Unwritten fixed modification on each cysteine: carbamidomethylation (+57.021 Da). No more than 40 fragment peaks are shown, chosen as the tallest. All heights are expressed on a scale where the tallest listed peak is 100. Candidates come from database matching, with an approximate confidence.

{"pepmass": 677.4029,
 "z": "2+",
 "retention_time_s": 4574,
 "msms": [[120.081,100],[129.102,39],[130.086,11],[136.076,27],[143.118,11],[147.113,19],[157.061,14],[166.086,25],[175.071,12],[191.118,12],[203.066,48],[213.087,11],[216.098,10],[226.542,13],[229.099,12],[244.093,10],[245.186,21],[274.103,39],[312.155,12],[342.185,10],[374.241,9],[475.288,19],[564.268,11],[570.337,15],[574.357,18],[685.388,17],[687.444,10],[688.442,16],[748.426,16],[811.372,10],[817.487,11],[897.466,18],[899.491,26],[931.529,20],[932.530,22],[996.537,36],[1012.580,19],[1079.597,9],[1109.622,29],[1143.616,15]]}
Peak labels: 245.19 = y_2 | 685.39 = b_6 | 897.47 = b_8 | 996.54 = b_9 | 1109.62 = b_10
Matches:
* LKSEVQPDVIIL - 0.80

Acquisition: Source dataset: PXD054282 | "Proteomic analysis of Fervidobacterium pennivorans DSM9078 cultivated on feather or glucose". The material is from Fervidobacterium pennivorans DSM 9078. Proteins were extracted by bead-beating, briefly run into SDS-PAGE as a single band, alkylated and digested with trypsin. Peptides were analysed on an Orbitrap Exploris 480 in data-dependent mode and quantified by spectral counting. Recorded for this sample: strain: DSM 9078; genome: CP003260. Peptides were generated by digestion with trypsin. Instrument: Orbitrap Exploris 480.